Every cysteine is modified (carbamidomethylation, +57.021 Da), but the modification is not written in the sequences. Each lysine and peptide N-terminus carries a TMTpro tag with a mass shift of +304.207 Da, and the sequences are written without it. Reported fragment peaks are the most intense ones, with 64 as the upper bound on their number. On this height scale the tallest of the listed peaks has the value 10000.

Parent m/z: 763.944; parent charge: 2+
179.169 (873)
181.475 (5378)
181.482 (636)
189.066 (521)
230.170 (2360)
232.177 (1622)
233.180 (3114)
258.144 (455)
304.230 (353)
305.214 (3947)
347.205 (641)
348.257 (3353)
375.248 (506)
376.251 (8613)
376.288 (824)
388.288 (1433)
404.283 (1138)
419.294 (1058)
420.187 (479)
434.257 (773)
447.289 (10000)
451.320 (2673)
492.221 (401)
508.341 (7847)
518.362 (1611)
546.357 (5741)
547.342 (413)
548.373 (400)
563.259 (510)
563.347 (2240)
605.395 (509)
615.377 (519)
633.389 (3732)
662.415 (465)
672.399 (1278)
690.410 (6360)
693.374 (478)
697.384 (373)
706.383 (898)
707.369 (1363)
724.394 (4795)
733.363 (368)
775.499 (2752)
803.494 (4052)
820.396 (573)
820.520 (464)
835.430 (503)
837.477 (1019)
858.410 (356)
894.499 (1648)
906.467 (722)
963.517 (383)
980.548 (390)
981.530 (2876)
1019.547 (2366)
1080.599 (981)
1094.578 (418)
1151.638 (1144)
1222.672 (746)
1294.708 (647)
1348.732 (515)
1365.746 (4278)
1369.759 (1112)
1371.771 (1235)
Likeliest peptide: EICQAIGK - 99%
PTMs: only the fixed ones
Chemical formula: C54[13C]14H117N13[15N]4O19S
Calculated mass: 1525.8783 Da
Explained intensity: 22%
Bond coverage: 7 of 7
Measured neutral mass: 1525.873 Da
Residues the ladder does not order: none
Annotation: {"305.21": "cleaved tag", "434.26": "b1", "451.32": "y1", "508.34": "y2", "547.34": "b2", "707.37": "b3", "803.49": "y5-NH3", "820.52": "y5", "835.43": "b4", "906.47": "b5", "963.52": "y6-NH3", "980.55": "y6", "1019.55": "b6"}

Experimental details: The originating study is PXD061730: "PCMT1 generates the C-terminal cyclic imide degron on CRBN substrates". Species listed for the study: Homo sapiens and Mus musculus. Recorded for this sample: run type: fraction series; material: hippocampus; tmt channels: wild type and Crbn knockout mice (4 each); fraction: 10. Digestion protease: trypsin. How were the spectra acquired? On Orbitrap Eclipse, using HCD.